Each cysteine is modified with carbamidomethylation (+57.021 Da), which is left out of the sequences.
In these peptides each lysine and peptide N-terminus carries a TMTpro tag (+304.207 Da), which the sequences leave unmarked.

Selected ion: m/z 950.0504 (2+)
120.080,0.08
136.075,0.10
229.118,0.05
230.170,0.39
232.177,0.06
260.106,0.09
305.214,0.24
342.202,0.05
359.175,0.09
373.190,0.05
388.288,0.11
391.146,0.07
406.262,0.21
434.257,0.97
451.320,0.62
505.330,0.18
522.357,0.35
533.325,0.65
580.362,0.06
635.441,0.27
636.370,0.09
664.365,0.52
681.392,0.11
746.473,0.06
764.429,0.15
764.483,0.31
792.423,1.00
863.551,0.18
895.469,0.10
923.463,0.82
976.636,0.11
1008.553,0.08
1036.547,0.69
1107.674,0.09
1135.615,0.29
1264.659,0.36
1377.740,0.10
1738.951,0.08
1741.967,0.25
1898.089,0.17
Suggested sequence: EVMQMLVELAK, 99%
Mods: only the fixed ones
Order not shown by the fragments: none
Fragment assignments: int(VE) at 229.12, int(MQ) at 260.11, whole tag at 305.21, int(LVE) at 342.20, int(VMQ) at 359.18, int(QML) at 373.19, int(MQM) at 391.15, a1 at 406.26, b1 at 434.26, y1 at 451.32, a2 at 505.33, y2 at 522.36, b2 at 533.33, y3 at 635.44, a3 at 636.37, b3 at 664.37, y4-H2O at 746.47, a4 at 764.43, y4 at 764.48, b4 at 792.42, y5 at 863.55, a5 at 895.47, b5 at 923.46, y6 at 976.64, a6 at 1008.55, b6 at 1036.55, y7 at 1107.67, b7 at 1135.62, b8 at 1264.66, b9 at 1377.74

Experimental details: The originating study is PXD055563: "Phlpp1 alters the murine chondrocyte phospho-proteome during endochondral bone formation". Organism(s): Mus musculus. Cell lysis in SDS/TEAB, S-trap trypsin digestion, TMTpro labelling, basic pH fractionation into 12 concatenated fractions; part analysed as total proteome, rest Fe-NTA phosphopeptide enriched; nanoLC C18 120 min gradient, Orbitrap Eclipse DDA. Sample details: material: chondrocytes; extract: total protein (unenriched); fraction: 05. Digested with trypsin.